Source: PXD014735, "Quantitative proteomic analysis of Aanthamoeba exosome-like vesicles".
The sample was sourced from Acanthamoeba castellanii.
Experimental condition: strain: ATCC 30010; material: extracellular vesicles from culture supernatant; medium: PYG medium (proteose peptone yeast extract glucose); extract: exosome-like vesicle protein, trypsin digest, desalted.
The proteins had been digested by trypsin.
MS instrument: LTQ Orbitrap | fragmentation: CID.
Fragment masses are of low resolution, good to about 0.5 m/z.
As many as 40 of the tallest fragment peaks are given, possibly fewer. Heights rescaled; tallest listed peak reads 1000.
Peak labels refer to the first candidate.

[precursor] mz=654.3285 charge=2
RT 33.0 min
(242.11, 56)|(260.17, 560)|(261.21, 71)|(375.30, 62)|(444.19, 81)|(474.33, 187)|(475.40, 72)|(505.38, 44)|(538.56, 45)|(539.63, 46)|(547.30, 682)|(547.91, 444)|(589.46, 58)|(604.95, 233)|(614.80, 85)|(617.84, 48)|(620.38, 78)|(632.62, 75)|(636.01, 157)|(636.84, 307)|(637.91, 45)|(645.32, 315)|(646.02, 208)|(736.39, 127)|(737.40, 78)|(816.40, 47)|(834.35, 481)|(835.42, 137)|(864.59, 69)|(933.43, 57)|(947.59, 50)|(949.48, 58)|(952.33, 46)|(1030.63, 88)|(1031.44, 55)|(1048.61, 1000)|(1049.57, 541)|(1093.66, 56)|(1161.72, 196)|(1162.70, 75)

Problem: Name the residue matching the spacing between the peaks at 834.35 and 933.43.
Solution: Observed 99.08, residue mass 99.07, matched to valine (V).

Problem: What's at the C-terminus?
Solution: Lysine [K].

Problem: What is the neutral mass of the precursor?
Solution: 1306.642 Da, calculated as (m/z − 1.00728) × 2.

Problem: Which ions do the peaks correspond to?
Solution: y2-H2O+ 242.11; y2+ 260.17; y3+ 375.30; b5+ 444.19; y4+ 474.33; y4+ 13C 475.40; y10++ 547.30; y5+ 589.46; y11++ 604.95; parent-H2O++ 645.32; y6+ 736.39; y6+ 13C 737.40; b8-H2O+ 816.40; b8+ 834.35; b8+ 13C 835.42; y7+ 864.59; b9+ 933.43; b10+ 1048.61; b10+ 13C 1049.57; y10+ 1093.66; b11+ 1161.72; b11+ 13C 1162.70

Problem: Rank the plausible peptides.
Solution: {"VDGGDKFDVDIK": "99%"}